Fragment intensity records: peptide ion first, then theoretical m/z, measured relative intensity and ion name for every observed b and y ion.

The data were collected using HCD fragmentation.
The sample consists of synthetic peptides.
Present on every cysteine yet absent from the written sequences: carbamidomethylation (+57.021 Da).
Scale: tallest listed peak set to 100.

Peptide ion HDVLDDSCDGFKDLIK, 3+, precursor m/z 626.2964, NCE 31
BEGIN PEAKS
#1 {147.113, 100.0} "y1+"
#2 {752.804, 57.3} "b13++"
#3 {253.093, 48.4} "b2+"
#4 {809.346, 31.2} "b14++"
#5 {812.898, 29.1} "y14++"
#6 {410.750, 27.8} "y7++"
#7 {695.291, 26.3} "b12++"
#8 {695.299, 26.3} "b6+"
#9 {465.246, 24.3} "b4+"
#10 {935.520, 23.7} "y8+"
#11 {763.364, 23.1} "y13++"
#12 {591.795, 21.8} "y10++"
#13 {870.411, 21.6} "y15++"
#14 {580.273, 18.6} "b5+"
#15 {782.332, 17.0} "b7+"
#16 {649.308, 15.3} "y11++"
#17 {352.162, 15.0} "b3+"
#18 {706.822, 14.2} "y12++"
#19 {373.281, 13.9} "y3+"
#20 {468.263, 8.3} "y8++"
#21 {1057.389, 7.5} "b9+"
#22 {260.197, 7.3} "y2+"
#23 {616.403, 7.3} "y5+"
#24 {548.279, 6.8} "y9++"
#25 {865.888, 5.6} "b15++"
#26 {488.308, 5.5} "y4+"
#27 {1261.479, 5.3} "b11+"
END PEAKS

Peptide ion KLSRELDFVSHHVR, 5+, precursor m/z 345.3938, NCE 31
BEGIN PEAKS
#1 {411.246, 100.0} "y3+"
#2 {318.172, 69.2} "y5++"
#3 {175.119, 55.6} "y1+"
#4 {274.656, 43.2} "y4++"
#5 {421.740, 32.4} "b7++"
#6 {274.187, 21.2} "y2+"
#7 {367.706, 16.8} "y6++"
#8 {635.337, 15.5} "y5+"
#9 {307.685, 10.5} "b5++"
#10 {842.473, 10.4} "b7+"
#11 {548.305, 8.9} "y4+"
#12 {364.227, 8.8} "b6++"
#13 {206.127, 7.6} "y3++"
#14 {495.274, 3.9} "b8++"
#15 {614.362, 2.8} "b5+"
#16 {441.241, 2.1} "y7++"
#17 {242.186, 1.7} "b2+"
#18 {243.163, 1.6} "b4++"
END PEAKS

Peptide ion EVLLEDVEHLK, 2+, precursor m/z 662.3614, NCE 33
BEGIN PEAKS
#1 {869.436, 100.0} "y7+"
#2 {342.202, 90.1} "b3+"
#3 {982.520, 88.7} "y8+"
#4 {229.118, 55.5} "b2+"
#5 {740.394, 34.2} "y6+"
#6 {1095.604, 28.5} "y9+"
#7 {397.256, 21.6} "y3+"
#8 {625.367, 16.7} "y5+"
#9 {526.298, 12.7} "y4+"
#10 {455.286, 11.6} "b4+"
#11 {548.306, 10.8} "y9++"
#12 {147.113, 8.9} "y1+"
#13 {491.764, 8.9} "y8++"
#14 {260.197, 8.1} "y2+"
#15 {597.840, 3.5} "y10++"
#16 {699.356, 2.8} "b6+"
#17 {584.329, 2.1} "b5+"
END PEAKS

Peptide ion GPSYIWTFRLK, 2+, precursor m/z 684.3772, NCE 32
BEGIN PEAKS
#1 {850.493, 100.0} "y6+"
#2 {963.577, 40.9} "y7+"
#3 {664.414, 34.0} "y5+"
#4 {242.114, 25.5} "b3+"
#5 {1213.673, 17.0} "y9+"
#6 {155.081, 15.5} "b2+"
#7 {405.177, 14.7} "b4+"
#8 {1126.641, 13.0} "y8+"
#9 {563.366, 12.0} "y4+"
#10 {518.261, 6.6} "b5+"
#11 {416.298, 5.7} "y3+"
#12 {655.866, 4.9} "y10++"
#13 {147.113, 4.3} "y1+"
#14 {563.824, 4.2} "y8++"
#15 {260.197, 3.6} "y2+"
#16 {1108.557, 3.1} "b9+"
#17 {482.292, 2.1} "y7++"
#18 {425.750, 1.9} "y6++"
#19 {607.340, 1.7} "y9++"
#20 {1221.641, 1.6} "b10+"
#21 {554.782, 1.2} "b9++"
#22 {805.388, 0.5} "b7+"
#23 {611.324, 0.5} "b10++"
END PEAKS